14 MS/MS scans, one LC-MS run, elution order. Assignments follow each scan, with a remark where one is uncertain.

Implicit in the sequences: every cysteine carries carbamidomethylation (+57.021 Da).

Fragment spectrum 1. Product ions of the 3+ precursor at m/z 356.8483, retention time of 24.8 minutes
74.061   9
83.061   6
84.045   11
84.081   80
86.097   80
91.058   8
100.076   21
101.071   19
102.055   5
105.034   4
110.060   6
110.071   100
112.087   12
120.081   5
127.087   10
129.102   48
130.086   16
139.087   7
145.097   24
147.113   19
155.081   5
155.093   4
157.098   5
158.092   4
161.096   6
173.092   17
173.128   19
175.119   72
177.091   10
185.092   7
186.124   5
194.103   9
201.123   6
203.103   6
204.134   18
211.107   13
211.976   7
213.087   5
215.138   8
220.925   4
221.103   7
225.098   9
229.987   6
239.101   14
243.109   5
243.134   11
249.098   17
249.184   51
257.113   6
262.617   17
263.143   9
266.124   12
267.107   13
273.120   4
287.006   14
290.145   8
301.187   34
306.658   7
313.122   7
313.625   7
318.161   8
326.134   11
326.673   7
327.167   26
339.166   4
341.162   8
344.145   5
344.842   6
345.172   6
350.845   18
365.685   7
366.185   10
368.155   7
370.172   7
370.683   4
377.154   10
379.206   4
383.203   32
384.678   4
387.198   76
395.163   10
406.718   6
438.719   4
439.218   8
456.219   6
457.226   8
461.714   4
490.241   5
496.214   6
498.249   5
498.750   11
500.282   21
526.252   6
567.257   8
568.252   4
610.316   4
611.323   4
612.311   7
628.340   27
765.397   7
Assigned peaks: none made
Peptide matches: no peptide assigned

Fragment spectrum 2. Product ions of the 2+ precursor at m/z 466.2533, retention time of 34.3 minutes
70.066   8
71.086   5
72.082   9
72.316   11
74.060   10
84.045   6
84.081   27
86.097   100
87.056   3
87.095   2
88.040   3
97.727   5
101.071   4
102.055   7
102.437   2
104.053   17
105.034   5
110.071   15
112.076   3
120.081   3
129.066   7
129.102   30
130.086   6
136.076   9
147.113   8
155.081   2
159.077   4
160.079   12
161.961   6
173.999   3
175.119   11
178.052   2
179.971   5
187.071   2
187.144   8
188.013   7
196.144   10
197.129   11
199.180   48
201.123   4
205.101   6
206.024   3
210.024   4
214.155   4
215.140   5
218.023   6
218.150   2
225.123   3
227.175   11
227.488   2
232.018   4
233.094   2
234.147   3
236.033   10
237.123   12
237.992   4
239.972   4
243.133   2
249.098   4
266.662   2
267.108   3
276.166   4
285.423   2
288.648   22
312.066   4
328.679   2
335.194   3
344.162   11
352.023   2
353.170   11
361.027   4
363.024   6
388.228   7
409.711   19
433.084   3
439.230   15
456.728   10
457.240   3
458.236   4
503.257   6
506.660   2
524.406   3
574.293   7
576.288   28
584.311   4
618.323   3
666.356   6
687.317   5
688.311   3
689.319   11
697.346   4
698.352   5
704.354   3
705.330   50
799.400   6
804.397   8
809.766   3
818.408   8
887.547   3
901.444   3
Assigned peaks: 175.119 -> y1 +R; 276.166 -> y2 +T; 439.230 -> y3 +Y; 576.288 -> y4 +H; 288.648 -> y4 2+; 705.330 -> y5 +E; 353.170 -> y5 2+; 818.408 -> y6 +I; 409.711 -> y6 2+; 227.175 -> b2 +II; 687.317 -> y5-H2O; 688.311 -> y5-NH3; 344.162 -> y5-H2O 2+; 199.180 -> a2; 215.140 -> int(IE-CO); 225.123 -> int(IE-H2O); 243.133 -> int(IE); 249.098 -> int(EH-H2O); 267.108 -> int(EH); 74.060 -> imm T; 84.045 -> imm E-H2O; 86.097 -> imm L/I; 102.055 -> imm E; 110.071 -> imm H; 136.076 -> imm Y
Peptide matches:
- IIEHYTR (high)
Mods: none | Protein's organism: Drosophila melanogaster
Probably mixed in: QIDADVNR [z=2] - 388.228 -> y3; 503.257 -> y4; 574.293 -> y5; 689.319 -> y6

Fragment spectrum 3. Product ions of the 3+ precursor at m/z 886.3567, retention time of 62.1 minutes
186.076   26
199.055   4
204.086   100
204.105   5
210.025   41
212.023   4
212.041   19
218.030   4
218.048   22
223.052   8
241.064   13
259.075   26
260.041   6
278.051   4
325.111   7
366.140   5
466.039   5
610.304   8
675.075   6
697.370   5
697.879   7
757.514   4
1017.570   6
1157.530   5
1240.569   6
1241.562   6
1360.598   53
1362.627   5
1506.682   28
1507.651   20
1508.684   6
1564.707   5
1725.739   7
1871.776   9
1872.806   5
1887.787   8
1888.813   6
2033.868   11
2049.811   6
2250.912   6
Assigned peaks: none made
Peptide matches: not identified

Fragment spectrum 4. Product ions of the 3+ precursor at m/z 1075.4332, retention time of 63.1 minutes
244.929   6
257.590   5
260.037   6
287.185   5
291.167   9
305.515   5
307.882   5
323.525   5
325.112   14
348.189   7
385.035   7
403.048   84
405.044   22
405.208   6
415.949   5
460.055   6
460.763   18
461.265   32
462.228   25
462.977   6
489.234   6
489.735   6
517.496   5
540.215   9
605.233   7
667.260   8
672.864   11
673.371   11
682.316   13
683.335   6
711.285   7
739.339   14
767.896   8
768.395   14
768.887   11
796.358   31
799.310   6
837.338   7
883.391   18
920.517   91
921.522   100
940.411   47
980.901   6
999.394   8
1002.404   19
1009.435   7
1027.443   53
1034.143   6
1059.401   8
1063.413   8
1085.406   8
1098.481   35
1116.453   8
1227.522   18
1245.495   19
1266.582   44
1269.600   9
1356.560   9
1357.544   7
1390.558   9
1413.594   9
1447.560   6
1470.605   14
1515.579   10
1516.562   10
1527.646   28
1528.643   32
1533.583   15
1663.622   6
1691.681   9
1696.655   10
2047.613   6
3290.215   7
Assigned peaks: none made
Peptide matches: none found
Seems to contain ions of: GGSGGSHGGGSGFGGESGGSYGGGEEASGSGGGYGGGSGK [z=3] - 291.167 -> y3; 348.189 -> y4; 405.208 -> y5; 462.228 -> y6; 540.215 -> b7; 682.316 -> y8; 711.285 -> b10; 739.339 -> y9; 796.358 -> y10; 883.391 -> y11; 940.411 -> y12; 1002.404 -> b13; 1027.443 -> y13; 1098.481 -> y14; 1116.453 -> b15; 1227.522 -> y15; 1245.495 -> b16; 1356.560 -> y16; 1413.594 -> y17; 1470.605 -> y18; 1696.655 -> b21

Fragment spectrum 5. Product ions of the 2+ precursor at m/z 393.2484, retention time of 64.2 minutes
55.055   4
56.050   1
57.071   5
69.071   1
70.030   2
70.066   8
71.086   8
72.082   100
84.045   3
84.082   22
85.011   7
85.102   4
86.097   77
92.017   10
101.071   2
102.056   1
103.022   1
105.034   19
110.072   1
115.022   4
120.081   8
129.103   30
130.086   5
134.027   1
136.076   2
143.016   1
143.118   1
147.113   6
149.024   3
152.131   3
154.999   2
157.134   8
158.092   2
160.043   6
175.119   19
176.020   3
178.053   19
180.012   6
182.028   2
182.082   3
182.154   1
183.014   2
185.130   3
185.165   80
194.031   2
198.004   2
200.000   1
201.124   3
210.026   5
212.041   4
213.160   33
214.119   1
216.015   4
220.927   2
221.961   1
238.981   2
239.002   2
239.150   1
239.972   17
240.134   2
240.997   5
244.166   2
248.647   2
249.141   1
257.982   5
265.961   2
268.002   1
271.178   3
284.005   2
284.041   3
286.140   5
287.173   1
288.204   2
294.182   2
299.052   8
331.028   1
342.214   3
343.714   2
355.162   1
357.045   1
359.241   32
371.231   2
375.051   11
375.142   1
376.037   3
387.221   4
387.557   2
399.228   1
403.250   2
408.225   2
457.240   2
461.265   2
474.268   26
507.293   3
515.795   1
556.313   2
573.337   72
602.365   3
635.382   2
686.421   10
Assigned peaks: 175.119 -> y1 +R; 288.204 -> y2 +I; 359.241 -> y3 +A; 474.268 -> y4 +D; 573.337 -> y5 +V; 287.173 -> y5 2+; 686.421 -> y6 +L; 343.714 -> y6 2+; 213.160 -> b2 +VL; 158.092 -> y1-NH3; 271.178 -> y2-NH3; 342.214 -> y3-NH3; 457.240 -> y4-NH3; 556.313 -> y5-NH3; 185.165 -> a2; 157.134 -> int(AI-CO); 185.130 -> int(AI); 286.140 -> int(VDA); 399.228 -> int(LVDA); 72.082 -> imm V; 86.097 -> imm L/I
Peptide matches:
- VLVDAIR (high)
Mods: none

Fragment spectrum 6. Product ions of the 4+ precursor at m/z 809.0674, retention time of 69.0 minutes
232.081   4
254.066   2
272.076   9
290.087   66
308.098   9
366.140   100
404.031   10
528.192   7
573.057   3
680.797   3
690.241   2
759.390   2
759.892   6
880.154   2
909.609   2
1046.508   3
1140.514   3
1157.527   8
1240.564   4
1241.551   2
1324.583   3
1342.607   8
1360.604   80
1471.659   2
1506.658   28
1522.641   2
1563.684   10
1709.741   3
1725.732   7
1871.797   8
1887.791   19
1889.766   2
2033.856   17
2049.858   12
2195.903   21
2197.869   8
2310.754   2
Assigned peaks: none made
Peptide matches: not identified

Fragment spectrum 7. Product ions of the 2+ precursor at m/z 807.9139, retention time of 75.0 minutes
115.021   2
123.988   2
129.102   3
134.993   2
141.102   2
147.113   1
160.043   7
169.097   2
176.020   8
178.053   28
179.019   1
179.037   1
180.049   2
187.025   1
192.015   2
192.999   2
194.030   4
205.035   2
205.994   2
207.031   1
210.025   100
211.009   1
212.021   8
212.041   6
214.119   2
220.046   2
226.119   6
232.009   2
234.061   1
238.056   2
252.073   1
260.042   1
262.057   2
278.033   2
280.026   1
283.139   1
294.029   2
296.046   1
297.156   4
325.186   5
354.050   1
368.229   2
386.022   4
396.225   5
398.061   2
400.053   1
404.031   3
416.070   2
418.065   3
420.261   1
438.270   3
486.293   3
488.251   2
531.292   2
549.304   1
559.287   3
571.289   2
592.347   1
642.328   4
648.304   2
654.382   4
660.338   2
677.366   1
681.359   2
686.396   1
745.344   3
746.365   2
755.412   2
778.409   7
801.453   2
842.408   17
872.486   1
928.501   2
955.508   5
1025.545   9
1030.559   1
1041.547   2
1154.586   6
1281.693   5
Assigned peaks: 660.338 -> y5; 842.408 -> b7; 571.289 -> y4-H2O; 642.328 -> y5-H2O; 755.412 -> y6-H2O
Peptide matches:
- AEERQVELAEERR (low)

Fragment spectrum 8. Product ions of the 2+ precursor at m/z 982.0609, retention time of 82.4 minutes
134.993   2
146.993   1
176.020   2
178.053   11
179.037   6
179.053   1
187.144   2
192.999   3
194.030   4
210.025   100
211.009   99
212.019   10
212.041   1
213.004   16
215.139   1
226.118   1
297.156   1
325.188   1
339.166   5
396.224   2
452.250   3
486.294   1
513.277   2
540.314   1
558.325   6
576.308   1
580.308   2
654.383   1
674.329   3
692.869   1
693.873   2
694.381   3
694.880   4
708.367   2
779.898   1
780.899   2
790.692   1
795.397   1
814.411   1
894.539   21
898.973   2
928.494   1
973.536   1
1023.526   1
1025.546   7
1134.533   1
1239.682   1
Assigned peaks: none made
Peptide matches: no confident match

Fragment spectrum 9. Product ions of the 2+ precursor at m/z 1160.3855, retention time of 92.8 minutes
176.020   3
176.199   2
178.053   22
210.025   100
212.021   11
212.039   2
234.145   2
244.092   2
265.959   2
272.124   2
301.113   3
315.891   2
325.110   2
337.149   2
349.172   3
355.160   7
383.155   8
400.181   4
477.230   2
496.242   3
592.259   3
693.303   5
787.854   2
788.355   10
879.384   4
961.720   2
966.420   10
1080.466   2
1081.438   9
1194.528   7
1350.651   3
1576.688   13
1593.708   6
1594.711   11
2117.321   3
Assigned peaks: none made
Peptide matches: no reliable match

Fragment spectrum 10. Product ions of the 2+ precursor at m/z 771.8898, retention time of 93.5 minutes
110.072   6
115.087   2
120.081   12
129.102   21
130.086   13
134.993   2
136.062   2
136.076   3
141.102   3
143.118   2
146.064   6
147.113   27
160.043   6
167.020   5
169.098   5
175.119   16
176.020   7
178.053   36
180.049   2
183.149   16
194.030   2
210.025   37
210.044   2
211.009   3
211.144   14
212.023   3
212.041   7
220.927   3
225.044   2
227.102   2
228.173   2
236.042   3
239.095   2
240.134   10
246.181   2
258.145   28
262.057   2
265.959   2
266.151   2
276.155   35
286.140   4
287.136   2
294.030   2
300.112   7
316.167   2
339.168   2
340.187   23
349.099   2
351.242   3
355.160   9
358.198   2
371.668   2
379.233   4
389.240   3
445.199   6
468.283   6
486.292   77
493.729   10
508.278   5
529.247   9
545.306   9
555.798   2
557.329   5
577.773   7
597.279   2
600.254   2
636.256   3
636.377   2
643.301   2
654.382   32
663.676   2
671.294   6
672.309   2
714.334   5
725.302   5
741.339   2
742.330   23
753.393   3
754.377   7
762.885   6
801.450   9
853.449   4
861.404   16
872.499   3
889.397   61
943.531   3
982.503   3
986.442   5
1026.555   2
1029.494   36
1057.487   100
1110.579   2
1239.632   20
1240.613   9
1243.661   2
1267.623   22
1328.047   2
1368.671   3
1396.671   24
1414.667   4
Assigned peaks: none made
Peptide matches: no confident match

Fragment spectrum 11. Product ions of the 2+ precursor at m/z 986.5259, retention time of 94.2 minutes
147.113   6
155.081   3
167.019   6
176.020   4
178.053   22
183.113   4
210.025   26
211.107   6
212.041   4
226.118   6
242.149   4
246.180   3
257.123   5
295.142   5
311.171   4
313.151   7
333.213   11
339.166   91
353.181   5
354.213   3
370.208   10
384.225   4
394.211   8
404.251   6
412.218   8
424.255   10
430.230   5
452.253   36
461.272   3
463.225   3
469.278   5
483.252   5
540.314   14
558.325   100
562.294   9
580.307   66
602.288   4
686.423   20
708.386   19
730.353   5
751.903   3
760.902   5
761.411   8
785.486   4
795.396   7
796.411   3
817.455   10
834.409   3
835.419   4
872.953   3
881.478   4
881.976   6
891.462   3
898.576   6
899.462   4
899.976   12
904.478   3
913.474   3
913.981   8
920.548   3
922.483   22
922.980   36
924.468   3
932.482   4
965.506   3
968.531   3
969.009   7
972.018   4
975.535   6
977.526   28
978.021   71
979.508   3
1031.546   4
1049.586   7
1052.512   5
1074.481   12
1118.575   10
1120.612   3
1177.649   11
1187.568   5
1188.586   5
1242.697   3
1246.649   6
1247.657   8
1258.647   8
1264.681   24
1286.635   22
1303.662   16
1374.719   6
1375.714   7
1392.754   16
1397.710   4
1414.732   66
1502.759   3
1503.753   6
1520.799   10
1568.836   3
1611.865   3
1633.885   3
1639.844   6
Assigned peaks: none made
Peptide matches: unidentified

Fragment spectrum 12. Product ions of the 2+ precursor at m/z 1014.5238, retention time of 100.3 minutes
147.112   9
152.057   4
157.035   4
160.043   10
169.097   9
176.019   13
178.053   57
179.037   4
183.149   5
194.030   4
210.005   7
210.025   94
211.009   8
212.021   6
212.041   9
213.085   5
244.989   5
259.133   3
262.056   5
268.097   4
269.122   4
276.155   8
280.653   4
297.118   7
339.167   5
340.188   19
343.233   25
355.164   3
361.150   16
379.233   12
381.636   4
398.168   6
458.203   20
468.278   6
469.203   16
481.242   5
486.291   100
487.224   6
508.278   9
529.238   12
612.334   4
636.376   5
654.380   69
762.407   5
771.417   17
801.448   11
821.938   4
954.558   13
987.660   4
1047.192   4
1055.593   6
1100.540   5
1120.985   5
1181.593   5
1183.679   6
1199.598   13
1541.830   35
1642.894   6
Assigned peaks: 147.112 -> y1 +K; 343.233 -> y3 +PV; 954.558 -> y10; 1541.830 -> y16; 771.417 -> y16 2+; 821.938 -> y17 2+ +T; 762.407 -> y16-H2O 2+; 297.118 -> b4-H2O; 469.203 -> b6-H2O
Peptide matches:
- EGGAATPGGFQTPSSGALVPVK (high)
Mods: none | Protein's organism: Drosophila melanogaster

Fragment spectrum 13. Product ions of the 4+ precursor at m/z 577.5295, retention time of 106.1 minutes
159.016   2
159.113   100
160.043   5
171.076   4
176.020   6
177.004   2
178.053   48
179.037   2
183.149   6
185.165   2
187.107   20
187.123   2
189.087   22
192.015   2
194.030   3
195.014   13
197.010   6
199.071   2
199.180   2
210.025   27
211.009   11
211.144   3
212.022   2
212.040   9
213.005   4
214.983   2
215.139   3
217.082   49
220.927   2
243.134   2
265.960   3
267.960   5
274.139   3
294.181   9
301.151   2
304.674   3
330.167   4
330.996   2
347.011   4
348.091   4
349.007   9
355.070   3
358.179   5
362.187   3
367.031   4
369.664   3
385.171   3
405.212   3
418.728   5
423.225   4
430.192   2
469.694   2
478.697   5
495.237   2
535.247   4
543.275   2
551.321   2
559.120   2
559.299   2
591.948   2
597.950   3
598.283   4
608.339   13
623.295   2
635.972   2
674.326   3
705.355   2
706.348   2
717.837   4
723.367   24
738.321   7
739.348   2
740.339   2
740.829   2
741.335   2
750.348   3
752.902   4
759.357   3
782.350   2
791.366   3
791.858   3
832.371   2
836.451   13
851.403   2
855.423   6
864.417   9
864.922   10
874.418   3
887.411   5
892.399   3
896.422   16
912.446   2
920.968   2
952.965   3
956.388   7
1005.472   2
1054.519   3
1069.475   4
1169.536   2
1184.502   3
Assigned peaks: none made
Peptide matches: not identified

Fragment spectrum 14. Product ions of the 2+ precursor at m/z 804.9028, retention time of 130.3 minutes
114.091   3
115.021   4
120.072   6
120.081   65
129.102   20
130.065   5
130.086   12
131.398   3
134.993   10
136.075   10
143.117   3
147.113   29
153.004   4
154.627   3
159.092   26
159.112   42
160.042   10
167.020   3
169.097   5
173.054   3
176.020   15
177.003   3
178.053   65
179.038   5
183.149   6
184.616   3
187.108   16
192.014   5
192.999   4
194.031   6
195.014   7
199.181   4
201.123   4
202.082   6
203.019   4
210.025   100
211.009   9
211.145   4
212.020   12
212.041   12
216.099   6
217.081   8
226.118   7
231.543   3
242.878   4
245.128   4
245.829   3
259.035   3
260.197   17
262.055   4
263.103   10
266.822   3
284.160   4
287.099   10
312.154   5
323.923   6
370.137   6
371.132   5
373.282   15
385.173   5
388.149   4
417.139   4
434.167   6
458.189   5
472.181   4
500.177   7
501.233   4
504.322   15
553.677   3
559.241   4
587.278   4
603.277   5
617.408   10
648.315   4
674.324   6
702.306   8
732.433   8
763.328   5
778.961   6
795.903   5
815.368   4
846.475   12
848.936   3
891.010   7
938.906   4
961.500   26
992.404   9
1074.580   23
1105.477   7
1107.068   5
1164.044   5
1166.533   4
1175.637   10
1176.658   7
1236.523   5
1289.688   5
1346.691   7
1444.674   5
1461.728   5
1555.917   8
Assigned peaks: none made
Peptide matches: none found

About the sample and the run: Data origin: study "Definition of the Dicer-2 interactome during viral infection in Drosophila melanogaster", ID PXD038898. The sample is from Drosophila melanogaster. Conditions of this sample: material: whole adult flies; extract: anti-GFP immunoprecipitate. Protein cleavage by trypsin. Which instrument? Q Exactive.